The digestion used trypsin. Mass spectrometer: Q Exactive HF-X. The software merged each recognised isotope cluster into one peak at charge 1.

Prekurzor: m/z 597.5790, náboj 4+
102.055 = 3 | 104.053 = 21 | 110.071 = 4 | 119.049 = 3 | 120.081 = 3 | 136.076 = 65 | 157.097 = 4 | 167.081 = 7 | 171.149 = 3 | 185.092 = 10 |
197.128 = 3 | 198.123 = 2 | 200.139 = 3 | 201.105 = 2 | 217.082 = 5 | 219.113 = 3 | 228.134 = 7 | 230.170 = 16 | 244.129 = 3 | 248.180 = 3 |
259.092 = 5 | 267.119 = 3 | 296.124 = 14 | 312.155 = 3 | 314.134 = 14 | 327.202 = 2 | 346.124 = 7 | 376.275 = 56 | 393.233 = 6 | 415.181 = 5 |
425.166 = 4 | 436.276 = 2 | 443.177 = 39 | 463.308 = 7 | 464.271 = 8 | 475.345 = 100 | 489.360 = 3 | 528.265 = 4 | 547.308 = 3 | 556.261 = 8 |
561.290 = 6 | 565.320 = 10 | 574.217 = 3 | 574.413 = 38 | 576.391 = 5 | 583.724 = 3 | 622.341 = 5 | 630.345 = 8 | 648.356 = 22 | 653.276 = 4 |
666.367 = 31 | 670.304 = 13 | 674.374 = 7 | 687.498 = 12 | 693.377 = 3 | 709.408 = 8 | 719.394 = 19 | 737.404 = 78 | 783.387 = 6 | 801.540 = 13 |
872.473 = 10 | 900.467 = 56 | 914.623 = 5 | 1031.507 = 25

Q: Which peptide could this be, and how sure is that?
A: {"[+229.1629]-YATTAYMPSEEINLVVK[+229.1629]": "secure, 99%"}

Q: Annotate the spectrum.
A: 376.275 = y1; 475.345 = y2; 574.413 = y3; 687.498 = y4; 801.540 = y5; 914.623 = y6; 393.233 = b1; 464.271 = b2; 565.320 = b3; 666.367 = b4; 737.404 = b5; 900.467 = b6; 1031.507 = b7; 547.308 = b3-H2O; 648.356 = b4-H2O; 719.394 = b5-H2O; 436.276 = a2; 709.408 = a5; 872.473 = a6; 157.097 = int. PS-CO; 167.081 = int. PS-H2O; 185.092 = int. PS; 200.139 = int. IN-CO; 217.082 = int. SE; 228.134 = int. IN; 259.092 = int. EE; 296.124 = int. PSE-H2O; 314.134 = int. PSE; 327.202 = int. NLV; 346.124 = int. SEE; 443.177 = int. PSEE; 556.261 = int. PSEEI; 670.304 = int. PSEEIN; 102.055 = immonium E; 104.053 = immonium M; 136.076 = immonium Y; 230.170 = intact tag

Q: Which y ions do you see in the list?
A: y1, y2, y3, y4, y5 and y6.

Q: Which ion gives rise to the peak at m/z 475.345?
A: What appears at m/z 475.345 is y2, namely the last 2 residues (VK), charge 1+.

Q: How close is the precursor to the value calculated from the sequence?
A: Theoretical m/z 597.5788; mass error +0.4 ppm.

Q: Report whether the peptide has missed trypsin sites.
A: No, none.